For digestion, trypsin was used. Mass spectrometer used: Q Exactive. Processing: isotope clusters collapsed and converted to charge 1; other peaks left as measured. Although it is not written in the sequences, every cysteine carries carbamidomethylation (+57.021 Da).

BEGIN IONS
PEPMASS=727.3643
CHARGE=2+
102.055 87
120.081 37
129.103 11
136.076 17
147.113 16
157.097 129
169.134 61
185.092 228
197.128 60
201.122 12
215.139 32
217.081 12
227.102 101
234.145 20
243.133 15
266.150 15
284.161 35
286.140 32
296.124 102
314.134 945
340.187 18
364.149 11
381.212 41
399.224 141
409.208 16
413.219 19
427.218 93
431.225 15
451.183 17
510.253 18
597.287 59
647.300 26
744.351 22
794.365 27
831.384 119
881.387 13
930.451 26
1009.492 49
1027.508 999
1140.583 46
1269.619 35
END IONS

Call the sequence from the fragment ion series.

Neutral mass 1452.714 Da (precursor m/z 727.3643, 2+).

y ladder (C-terminus first), start = water + proton (19.018):
y1 147.113: +128.095 = K
y2 234.145: +87.032 = S
y3 381.212: +147.067 = F
y4 510.253: +129.041 = E
y5 597.287: +87.034 = S
y6 744.351: +147.064 = F
y7 831.384: +87.033 = S
y8 930.451: +99.067 = V
y9 1027.508: +97.057 = P
y10 1140.583: +113.075 = L/I
y11 1269.619: +129.036 = E
From the last y ion up to MH+: 184.10 = a gap that could be A + L/I, or P + S

Here is the b series, read from the N-terminus and starting from a proton (1.007):
b2 185.092: +184.085 = a gap that could be P + S
b3 314.134: +129.042 = E
b4 427.218: +113.084 = L/I

From these steps alone: [184.085 Da]ELPVSFSEFSK. L = Leu or Ile.

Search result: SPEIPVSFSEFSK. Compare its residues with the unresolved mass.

- SP: calculated 184.085, observed 184.085
Calculated mass 1452.714 Da; observed 1452.714 Da.

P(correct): 0.99
Interpreted peaks:
- 1027.508: y9
- 314.134: b3
- 185.092: b2
- 399.224: a4
- 157.097: a2
- 831.384: y7
- 296.124: b3-H2O
- 227.102: internal PE
- 427.218: b4
- 102.055: imm. E
- 169.134: internal PV-CO
- 197.128: internal PV
- 597.287: y5
- 1009.492: y9-H2O
- 1140.583: y10
- 381.212: y3
- 120.081: imm. F
- 1269.619: y11
- 284.161: internal PVS
- 286.140: a3
- 215.139: internal EI-CO
- 930.451: y8
- 647.300: internal PVSFSE
- 744.351: y6
- 234.145: y2
- 340.187: internal PEI
- 510.253: y4
- 451.183: internal SFSE
- 147.113: y1
- 409.208: b4-H2O
- 431.225: internal PVSF
- 243.133: internal EI
- 266.150: internal PVS-H2O
- 217.081: internal SE
- 129.103: y1-H2O
- 364.149: internal FSE